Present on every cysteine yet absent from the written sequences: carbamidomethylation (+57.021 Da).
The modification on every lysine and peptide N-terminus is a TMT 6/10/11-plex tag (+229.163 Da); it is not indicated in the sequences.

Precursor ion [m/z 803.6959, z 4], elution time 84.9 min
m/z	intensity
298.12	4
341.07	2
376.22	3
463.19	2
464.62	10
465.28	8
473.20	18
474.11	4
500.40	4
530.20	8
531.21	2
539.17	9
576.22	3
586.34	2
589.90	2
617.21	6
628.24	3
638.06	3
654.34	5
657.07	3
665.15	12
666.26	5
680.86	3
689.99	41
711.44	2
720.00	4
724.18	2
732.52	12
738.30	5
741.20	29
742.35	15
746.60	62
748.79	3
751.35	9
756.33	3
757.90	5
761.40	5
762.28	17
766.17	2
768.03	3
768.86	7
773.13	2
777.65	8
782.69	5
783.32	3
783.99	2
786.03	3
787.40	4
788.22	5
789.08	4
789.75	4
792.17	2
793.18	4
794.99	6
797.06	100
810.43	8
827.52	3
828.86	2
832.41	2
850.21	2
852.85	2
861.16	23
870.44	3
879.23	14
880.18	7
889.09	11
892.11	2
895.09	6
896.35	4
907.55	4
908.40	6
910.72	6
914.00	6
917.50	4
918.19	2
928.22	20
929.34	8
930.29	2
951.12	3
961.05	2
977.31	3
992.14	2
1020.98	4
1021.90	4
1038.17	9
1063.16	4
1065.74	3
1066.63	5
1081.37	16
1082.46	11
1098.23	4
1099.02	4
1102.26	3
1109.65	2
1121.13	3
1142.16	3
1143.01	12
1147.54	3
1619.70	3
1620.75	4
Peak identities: 376.22 is y1 +K, 473.20 is y2 +P, 530.20 is y3 +G, 617.21 is y4 +S, 732.52 is y5 +D, 928.22 is y7 +PV, 464.62 is y7^2, 797.06 is y15^2, 861.16 is y16^2 +Q, 917.50 is y17^2 +L, 628.24 is b4, 741.20 is b5 +I, 1081.37 is b8 +PDQ, 689.99 is b11^2 +PEA, 746.60 is b12^2 +L, 1619.70 is b13 +Q, 1020.98 is b18^2, 1143.01 is b21^2 +TAA, 810.43 is a6 or b13^2, 474.11 is y2 13C, 531.21 is y3 13C, 742.35 is b5 13C, 929.34 is y7 13C, 1082.46 is b8 13C
Sequence: VVAEIPDQPEALQPGPGITAAPVDSGPK (confidence 0.99)
Matched intensity: 56%
Bond coverage: 13 of 27
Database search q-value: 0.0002
Specificity: one end was not made by the enzyme
Residues the ladder does not order: V1-E4, P6-Q8, P9-A11, P14-I18, T19-A21, P22-V23

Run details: In terms of species, the sample is from Mus musculus. Enzyme used for proteolysis: trypsin. For these spectra the fragmentation method was CID. Low-resolution MS/MS; allow 0.5 m/z on fragment masses.